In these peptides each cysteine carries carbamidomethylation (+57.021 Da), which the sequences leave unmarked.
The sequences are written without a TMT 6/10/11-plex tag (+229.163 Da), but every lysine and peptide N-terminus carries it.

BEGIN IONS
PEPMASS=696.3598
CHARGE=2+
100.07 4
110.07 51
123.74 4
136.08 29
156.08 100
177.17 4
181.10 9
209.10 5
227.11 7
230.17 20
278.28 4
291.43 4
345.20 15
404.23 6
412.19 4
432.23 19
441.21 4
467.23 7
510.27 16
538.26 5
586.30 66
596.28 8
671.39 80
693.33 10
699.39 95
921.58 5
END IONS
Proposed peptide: DSPGIPPSANAH
Reliability: firm, 99%
Modified residues: only the fixed ones
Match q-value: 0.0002
Observed mass: 1390.705 Da
Cleavage: one end was not made by the enzyme
Stretches of unproven order: P3-G4, P7-S8, A9-N10
Ions assigned: 110.07 (Imm-H), 156.08 (y1), 209.10 (y2-18), 227.11 (y2), 230.17 (intact tag), 345.20 (b1), 404.23 (a2), 412.19 (y4), 432.23 (b2), 467.23 (int. PPSAN), 538.26 (int. PPSANA), 586.30 (b4), 596.28 (y6), 671.39 (a5), 693.33 (y7), 699.39 (b5)

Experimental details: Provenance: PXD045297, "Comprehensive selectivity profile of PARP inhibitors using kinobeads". The sample comes from Homo sapiens. Sample details: material: lysate mix of HEK293, K-562, HepG2 cells and placenta; method: kinobeads pull-down, TMT labelled. Digestion was done with trypsin.